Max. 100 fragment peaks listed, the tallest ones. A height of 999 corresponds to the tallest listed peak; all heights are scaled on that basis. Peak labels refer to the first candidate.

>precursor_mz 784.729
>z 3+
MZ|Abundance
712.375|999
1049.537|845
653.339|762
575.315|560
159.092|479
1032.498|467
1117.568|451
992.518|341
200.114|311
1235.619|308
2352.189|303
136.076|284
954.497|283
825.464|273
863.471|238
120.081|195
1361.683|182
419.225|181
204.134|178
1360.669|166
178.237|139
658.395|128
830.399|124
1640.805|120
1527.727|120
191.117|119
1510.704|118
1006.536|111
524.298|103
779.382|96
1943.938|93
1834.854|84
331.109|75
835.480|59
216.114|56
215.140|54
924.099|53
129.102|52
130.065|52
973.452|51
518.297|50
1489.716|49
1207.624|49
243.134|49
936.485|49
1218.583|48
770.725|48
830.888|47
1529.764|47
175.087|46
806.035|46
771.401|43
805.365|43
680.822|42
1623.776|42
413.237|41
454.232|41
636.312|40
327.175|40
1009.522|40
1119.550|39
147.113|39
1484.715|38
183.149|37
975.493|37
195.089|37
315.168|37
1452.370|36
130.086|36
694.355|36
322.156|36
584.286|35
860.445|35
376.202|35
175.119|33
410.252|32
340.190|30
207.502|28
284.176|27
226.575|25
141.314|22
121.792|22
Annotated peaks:
* 147.11 = y1 +K
* 204.13 = y2 +G
* 419.23 = y4 +SQ
* 518.30 = y5 +V
* 575.32 = y6 +G
* 712.38 = y7 +H
* 825.46 = y8 +I
* 413.24 = y8^2
* 954.50 = y9 +E
* 1117.57 = y10 +Y
* 1360.67 = y12 +GW
* 1489.72 = y13 +E
* 200.11 = b1 +[+43.0058]-R
* 410.25 = b3 +PI
* 524.30 = b4 +N
* 653.34 = b5 +E
* 327.18 = b5^2
* 863.47 = b7 +PL
* 992.52 = b8 +E
* 1049.54 = b9 +G
* 1235.62 = b10 +W
* 1527.73 = b12 +YE
* 1640.81 = b13 +I
* 129.10 = y1-H2O
* 130.09 = y1-NH3
* 315.17 = y3-NH3
* 694.36 = y7-H2O
* 936.49 = y9-H2O
* 636.31 = b5-NH3
* 975.49 = b8-NH3
* 1032.50 = b9-NH3
* 1218.58 = b10-NH3
* 1510.70 = b12-NH3
* 1623.78 = b13-NH3
* 835.48 = a7
* 1207.62 = a10
* 2352.19 = precursor
* 195.09 = internal HG
* 215.14 = internal LE-CO
* 243.13 = internal LE
* 340.19 = internal EPL
* 454.23 = internal PINE
* 136.08 = Imm-Y
* 159.09 = Imm-W
* 1361.68 = y12+i
Ranking:
#1 [+43.0058]-RPINEPLEGWYEIHGVSQGK (medium, 80%)
Precursor neutral mass: 2351.165 Da

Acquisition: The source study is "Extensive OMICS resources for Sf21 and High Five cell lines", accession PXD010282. Species in the dataset: Spodoptera frugiperda and Trichoplusia ni. The sample: strain: High Five; material: cells; extract: tryptic peptides, high pH reversed-phase prefractionated; method: MaxQuant Andromeda peak list, HCD FTMS. Protein cleavage by trypsin. Where isotope peaks gave a fragment's charge, it was converted to its singly charged m/z.